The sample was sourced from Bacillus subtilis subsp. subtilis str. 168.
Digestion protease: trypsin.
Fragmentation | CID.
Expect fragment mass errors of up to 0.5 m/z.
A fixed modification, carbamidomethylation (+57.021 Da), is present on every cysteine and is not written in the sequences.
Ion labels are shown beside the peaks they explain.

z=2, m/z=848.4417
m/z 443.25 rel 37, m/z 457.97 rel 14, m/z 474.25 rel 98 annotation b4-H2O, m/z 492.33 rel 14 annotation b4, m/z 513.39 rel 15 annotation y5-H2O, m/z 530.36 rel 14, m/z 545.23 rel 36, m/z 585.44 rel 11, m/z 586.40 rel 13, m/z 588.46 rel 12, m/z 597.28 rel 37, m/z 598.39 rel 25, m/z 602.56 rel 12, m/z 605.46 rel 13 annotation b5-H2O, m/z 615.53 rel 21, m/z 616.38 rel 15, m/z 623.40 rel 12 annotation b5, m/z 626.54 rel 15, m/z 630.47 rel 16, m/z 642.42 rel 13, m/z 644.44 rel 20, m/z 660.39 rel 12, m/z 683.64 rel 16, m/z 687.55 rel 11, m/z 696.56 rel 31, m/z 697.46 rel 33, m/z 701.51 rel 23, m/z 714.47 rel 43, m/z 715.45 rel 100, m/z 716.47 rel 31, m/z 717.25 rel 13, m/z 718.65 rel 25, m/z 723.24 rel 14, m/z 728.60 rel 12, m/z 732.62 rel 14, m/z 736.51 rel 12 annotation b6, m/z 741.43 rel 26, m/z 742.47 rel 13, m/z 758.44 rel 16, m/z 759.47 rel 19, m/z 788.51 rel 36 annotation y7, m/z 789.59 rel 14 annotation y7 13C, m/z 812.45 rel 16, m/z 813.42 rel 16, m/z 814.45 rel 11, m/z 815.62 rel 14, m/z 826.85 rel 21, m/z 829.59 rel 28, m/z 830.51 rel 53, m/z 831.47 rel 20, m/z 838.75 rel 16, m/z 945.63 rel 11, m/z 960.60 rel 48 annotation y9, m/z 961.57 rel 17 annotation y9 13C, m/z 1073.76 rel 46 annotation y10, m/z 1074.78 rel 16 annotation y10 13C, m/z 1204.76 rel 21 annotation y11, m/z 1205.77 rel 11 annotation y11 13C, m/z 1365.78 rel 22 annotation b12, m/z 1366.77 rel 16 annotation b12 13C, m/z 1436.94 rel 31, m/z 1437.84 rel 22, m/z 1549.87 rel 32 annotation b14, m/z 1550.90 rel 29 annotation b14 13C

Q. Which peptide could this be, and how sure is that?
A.
  TYNLMIGDRTAEAIK - high, 99%